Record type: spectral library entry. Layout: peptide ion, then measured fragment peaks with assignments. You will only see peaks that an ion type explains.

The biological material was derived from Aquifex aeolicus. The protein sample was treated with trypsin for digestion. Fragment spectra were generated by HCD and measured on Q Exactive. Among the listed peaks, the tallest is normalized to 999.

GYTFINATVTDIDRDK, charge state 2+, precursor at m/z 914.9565
193.096 101 a2
221.092 209 b2
304.129 287 b3-H2O
322.141 344 b3
418.242 176 y3
451.201 279 b4-H2O
469.207 173 b4
624.318 137 y11^2+
646.359 139 y5
862.419 300 y7
961.487 161 y8
1062.541 402 y9
1133.579 387 y10
1230.592 156 y11-NH3
1247.622 999 y11
1360.700 329 y12
Probability: 99%

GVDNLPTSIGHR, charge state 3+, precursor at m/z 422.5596
157.097 192 b2
158.092 26 y1-NH3
175.119 300 y1
240.134 34 internal-SIG-H2O
258.145 70 internal-SIG
268.129 37 internal-PTS-H2O
272.124 23 b3
276.156 53 y5-H2O^2+
286.140 55 internal-PTS
312.179 28 y2
326.678 20 y6-H2O^2+
335.685 22 y6^2+
343.162 42 internal-DNL
352.173 20 y3-NH3
369.201 203 y3
384.211 366 y7^2+
440.754 49 y8^2+
482.284 86 y4
499.252 29 b5
555.290 21 y10^2+
569.316 253 y5
670.363 271 y6
749.399 80 y7-H2O
767.416 999 y7
880.498 31 y8
Probability: 99%